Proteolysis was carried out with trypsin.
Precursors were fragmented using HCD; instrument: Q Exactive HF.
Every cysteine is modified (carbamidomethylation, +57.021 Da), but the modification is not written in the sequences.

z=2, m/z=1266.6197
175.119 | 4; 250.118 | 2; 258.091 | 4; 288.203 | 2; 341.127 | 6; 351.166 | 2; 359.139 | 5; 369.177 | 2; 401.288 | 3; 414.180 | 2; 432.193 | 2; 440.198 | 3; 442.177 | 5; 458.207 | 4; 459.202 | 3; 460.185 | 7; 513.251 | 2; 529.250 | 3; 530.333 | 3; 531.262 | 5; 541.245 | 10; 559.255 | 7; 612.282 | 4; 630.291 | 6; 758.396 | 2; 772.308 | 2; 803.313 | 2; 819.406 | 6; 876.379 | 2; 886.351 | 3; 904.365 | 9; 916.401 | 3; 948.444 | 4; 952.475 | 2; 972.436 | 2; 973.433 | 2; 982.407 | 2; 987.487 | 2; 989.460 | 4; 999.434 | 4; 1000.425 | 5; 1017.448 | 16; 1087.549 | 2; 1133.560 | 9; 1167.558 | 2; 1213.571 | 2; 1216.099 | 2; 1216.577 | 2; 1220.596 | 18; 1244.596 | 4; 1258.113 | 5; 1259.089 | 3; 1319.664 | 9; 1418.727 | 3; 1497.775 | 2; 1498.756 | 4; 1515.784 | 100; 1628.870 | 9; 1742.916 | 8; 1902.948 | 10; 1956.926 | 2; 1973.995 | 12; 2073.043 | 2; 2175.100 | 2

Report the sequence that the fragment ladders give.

Converting the precursor at m/z 1266.6197 (2+) to neutral mass gives 2531.225 Da.

y ladder, read from the C-terminal end, beginning with water plus a proton (19.018):
y1 175.119: +156.101 = R
y2 288.203: +113.084 = L/I
y3 401.288: +113.085 = L/I
y4 530.333: +129.045 = E
y6 819.406: +289.073 = maybe C(+57.02) + E; order not shown
y7 948.444: +129.038 = E
y9 1133.560: +185.116 = maybe G + K; order not shown
y10 1220.596: +87.036 = S
y11 1319.664: +99.068 = V
y12 1418.727: +99.063 = V
y13 1515.784: +97.057 = P
y14 1628.870: +113.086 = L/I
y15 1742.916: +114.046 = N
y16 1902.948: +160.032 = C(+57.02)
y17 1973.995: +71.047 = A
y18 2073.043: +99.048 = V
From the final y ion to the full peptide (MH+): 459.19 = a gap that this step does not resolve

b ladder from the N-terminus, baseline proton = 1.007:
b? 359.139: +358.132 = a gap that this step does not resolve
b? 460.185: +101.046 = T
b? 559.255: +99.070 = V
b? 630.291: +71.036 = A
b? 904.365: +274.074 = maybe C(+57.02) + N; order not shown
b? 1017.448: +113.083 = L/I
b? 1213.571: +196.123 = maybe P + V; order not shown

Reading, N- to C-terminus: <358.132>TVACNLPVVS<185.116>E<289.073>ELLR (unresolved stretches are given as masses). Read L as L or I.

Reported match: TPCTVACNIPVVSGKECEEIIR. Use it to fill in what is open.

TPC(cam) weighs 358.131, for the gap of 358.132.
GK weighs 185.116, for the gap of 185.116.
C(cam)E weighs 289.073, for the gap of 289.073.
The peptide's calculated mass is 2531.218 Da.

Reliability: very strong, 99%
Fragment ions:
175.119,y1
258.091,PC internal
288.203,y2
341.127,b3-H2O
359.139,b3
401.288,y3
432.193,a4
442.177,b4-H2O
458.207,PCTV internal
459.202,ACNI internal
460.185,b4
530.333,y4
531.262,a5
541.245,b5-H2O
559.255,b5
612.282,b6-H2O
630.291,b6
758.396,y13²⁺
772.308,b7-H2O
819.406,y6
886.351,b8-H2O
904.365,b8
948.444,y7
987.487,y17²⁺
989.460,a9
999.434,b9-H2O
1000.425,b9-NH3
1017.448,b9
1087.549,y19²⁺
1133.560,y9
1167.558,y20²⁺
1213.571,b11
1216.099,y21²⁺
1220.596,y10
1258.113,prec-NH3²⁺
1319.664,y11
1418.727,y12
1497.775,y13-H2O
1498.756,y13-NH3
1515.784,y13
1628.870,y14
1742.916,y15
1902.948,y16
1973.995,y17
2073.043,y18